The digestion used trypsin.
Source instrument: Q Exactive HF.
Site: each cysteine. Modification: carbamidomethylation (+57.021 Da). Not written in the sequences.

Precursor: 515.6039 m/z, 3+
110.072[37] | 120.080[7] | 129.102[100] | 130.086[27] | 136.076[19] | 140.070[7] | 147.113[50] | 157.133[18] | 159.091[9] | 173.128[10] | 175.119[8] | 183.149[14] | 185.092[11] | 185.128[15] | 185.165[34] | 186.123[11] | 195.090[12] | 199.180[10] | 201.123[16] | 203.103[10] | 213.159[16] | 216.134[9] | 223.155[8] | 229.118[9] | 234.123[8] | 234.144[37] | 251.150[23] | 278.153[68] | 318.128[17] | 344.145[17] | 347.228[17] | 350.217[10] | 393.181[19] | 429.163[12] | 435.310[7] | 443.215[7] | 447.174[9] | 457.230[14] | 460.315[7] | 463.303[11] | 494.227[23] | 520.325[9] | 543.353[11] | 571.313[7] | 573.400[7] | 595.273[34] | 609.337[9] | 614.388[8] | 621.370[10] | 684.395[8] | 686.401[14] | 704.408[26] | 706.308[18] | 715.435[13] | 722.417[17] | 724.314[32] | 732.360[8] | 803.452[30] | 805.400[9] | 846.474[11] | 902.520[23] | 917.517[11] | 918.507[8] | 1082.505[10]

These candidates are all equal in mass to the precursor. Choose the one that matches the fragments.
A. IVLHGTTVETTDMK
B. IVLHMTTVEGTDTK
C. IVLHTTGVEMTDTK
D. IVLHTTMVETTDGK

Option A. Count of matched b and y ions: 12 for A, 4 for B, 7 for C and 4 for D.

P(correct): 99%
What each peak is: 147.113 [y1], 278.153 [y2], 393.181 [y3], 494.227 [y4], 595.273 [y5], 724.314 [y6], 1082.505 [y10], 213.159 [b2], 463.303 [b4], 520.325 [b5], 621.370 [b6], 722.417 [b7], 129.102 [y1-H2O], 130.086 [y1-NH3], 706.308 [y6-H2O], 704.408 [b7-H2O], 185.165 [a2], 435.310 [a4], 318.128 [int. TTD], 350.217 [int. VLH], 447.174 [int. ETTD], 110.072 [immonium H]